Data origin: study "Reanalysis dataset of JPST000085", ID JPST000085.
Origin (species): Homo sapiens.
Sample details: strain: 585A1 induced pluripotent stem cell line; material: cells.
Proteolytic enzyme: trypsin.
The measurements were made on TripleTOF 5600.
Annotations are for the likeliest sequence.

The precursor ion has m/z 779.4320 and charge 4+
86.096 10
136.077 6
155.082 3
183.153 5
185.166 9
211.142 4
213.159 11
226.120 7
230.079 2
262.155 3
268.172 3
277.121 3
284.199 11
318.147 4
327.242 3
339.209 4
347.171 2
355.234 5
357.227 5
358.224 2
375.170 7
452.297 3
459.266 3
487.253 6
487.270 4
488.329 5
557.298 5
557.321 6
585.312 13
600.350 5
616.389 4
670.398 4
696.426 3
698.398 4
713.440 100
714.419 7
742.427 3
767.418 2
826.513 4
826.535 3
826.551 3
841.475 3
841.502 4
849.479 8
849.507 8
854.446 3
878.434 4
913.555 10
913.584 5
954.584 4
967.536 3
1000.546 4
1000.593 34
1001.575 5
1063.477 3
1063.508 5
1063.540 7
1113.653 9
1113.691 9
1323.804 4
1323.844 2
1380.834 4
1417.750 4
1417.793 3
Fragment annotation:
86.096,imm L/I
136.077,imm Y
155.082,int(PG)
185.166,a2
213.159,b2
226.120,int(PQ)
230.079,int(DN)
262.155,y2
277.121,int(FE)
284.199,b3
318.147,int(PGY)
327.242,a4
355.234,b4
357.227,y3-H2O
375.170,int(PGYG)
452.297,b5
488.329,y4
585.312,int(PGYGPI)
616.389,y5
713.440,y6
826.513,y7
841.475,b8
849.479,y16²⁺
913.555,y8
954.584,b9
1000.593,y9
1113.653,y10
1323.804,y12
1380.834,y13
1417.750,b13
Interpretation: LVAAPLFELYDNAPGYGPIISSLPQLLSR - 99%
Mods: none
Bond coverage: 17 of 28
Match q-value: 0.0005
Source protein: Cleavage and polyadenylation specificity factor subunit 5 (NUDT21, O43809)
Protein positions: 193-221
Residues the ladder does not order: L1-V2, L6-E8, Y10-A13, P14-Y16, P18-I19, S28-R29